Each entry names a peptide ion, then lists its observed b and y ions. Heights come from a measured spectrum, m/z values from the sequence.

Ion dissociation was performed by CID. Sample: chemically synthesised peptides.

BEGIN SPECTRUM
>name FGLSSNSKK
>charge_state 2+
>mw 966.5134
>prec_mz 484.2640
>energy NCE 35
147.113=60 y1
205.097=250 b2
275.208=20 y2
318.181=110 b3
325.677=30 y6(2+)
362.240=40 y3
382.219=430 y7(2+)
405.213=70 b4
410.730=559 y8(2+)
476.283=440 y4
563.315=340 y5
606.288=20 b6
650.347=999 y6
693.320=20 b7
763.431=250 y7
820.452=210 y8
821.415=170 b8
END SPECTRUM

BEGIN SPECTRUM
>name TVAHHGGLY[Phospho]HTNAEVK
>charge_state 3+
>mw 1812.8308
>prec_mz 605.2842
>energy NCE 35
201.123=60 b2
246.181=180 y2
272.160=30 b3
273.643=10 b5(2+)
330.664=40 b7(2+)
375.224=20 y3
387.206=30 b8(2+)
399.709=70 y7(2+)
409.219=60 b4
446.261=60 y4
508.721=100 b9(2+)
521.224=120 y8(2+)
546.278=110 b5
560.304=220 y5
577.251=310 b10(2+)
627.774=40 b11(2+)
634.787=170 y11(2+)
660.321=20 b7
661.352=110 y6
684.796=140 b12(2+)
703.317=280 y12(2+)
720.314=140 b13(2+)
771.846=170 y13(2+)
773.405=60 b8
784.836=999 b14(2+)
798.410=450 y7
807.365=649 y14(2+)
834.370=240 b15(2+)
856.899=50 y15(2+)
1016.435=60 b9
1041.440=20 y8
1211.546=10 y10
1268.567=20 y11
END SPECTRUM

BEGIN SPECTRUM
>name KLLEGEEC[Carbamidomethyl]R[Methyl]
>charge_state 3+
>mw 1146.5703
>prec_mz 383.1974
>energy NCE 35
175.086=340 y2(2+)
189.135=160 y1
239.608=270 y3(2+)
242.186=220 b2
242.660=40 b4(2+)
271.171=50 b5(2+)
304.129=120 y4(2+)
332.640=290 y5(2+)
335.692=759 b6(2+)
349.165=549 y2
355.270=490 b3
397.161=110 y6(2+)
400.213=290 b7(2+)
453.703=340 y7(2+)
478.208=999 y3
480.229=60 b8(2+)
484.313=509 b4
510.245=30 y8(2+)
541.334=170 b5
607.250=20 y4
664.272=20 y5
670.377=210 b6
799.420=10 b7
END SPECTRUM

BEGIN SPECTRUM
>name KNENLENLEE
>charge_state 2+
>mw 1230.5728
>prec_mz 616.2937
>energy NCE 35
243.145=70 b2
277.103=200 y2
372.188=60 b3
390.187=90 y3
421.704=20 b7(2+)
478.246=210 b8(2+)
486.231=180 b4
504.230=240 y4
542.767=849 b9(2+)
599.315=569 b5
633.273=200 y5
728.357=519 b6
746.357=90 y6
842.400=320 b7
860.400=50 y7
955.484=999 b8
989.442=20 y8
1084.527=889 b9
1103.485=10 y9
END SPECTRUM